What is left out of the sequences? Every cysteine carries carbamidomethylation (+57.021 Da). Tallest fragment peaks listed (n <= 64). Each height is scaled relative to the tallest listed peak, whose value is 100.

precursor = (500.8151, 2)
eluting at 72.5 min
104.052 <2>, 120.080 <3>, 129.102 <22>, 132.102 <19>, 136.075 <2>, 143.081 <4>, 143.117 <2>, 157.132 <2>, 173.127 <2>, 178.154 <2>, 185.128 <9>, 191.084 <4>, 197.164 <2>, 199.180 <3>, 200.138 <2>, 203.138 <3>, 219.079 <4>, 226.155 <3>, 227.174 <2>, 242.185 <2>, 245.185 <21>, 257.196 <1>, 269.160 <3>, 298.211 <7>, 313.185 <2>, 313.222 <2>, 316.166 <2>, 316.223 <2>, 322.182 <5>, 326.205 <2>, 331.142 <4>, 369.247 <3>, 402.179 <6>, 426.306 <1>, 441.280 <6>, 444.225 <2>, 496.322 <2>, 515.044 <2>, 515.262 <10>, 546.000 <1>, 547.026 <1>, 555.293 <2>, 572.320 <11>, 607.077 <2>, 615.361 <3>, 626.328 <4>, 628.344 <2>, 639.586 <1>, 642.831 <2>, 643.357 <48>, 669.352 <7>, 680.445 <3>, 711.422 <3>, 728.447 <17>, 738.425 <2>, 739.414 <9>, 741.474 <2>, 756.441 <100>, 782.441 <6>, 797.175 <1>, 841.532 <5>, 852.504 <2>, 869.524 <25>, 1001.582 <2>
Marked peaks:
ion	m/z
immonium M	104.052
y(1)	132.102
internal LA-CO	157.132
internal LA	185.128
y(2)-H2O	227.174
b(2)	242.185
y(2)	245.185
internal AIL	298.211
internal LAQ	313.185
b(3)	313.222
internal MAI	316.166
b(6)++	322.182
internal AQM	331.142
internal AQMA	402.179
b(4)	441.280
internal LAQM	444.225
b(5)-NH3	555.293
b(5)	572.320
a(6)	615.361
b(6)-NH3	626.328
b(6)	643.357
a(7)	728.447
b(7)-H2O	738.425
b(7)-NH3	739.414
b(7)	756.441
a(8)	841.532
b(8)-NH3	852.504
b(8)	869.524
Top candidate: KLAQMAILL [99%]
Molecular formula: C46H85N11O11S | Precursor error: +0.6 ppm | Explained intensity: 73% | Bonds covered: 7 of 8 | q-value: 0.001

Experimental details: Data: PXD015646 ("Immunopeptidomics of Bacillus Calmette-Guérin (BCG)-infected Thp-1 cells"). Recorded for this sample: organism: Homo sapiens infected with Mycobacterium bovis BCG; strain: THP-1; material: macrophage-like cells (PMA-differentiated); treatment: infection with BCG-GFP; extract: HLA class I-bound peptides (W6/32 immunoprecipitation); fraction: pooled odd HPLC fractions. The peptides went into the measurement without being digested by a protease. These spectra were measured on Orbitrap Fusion Lumos.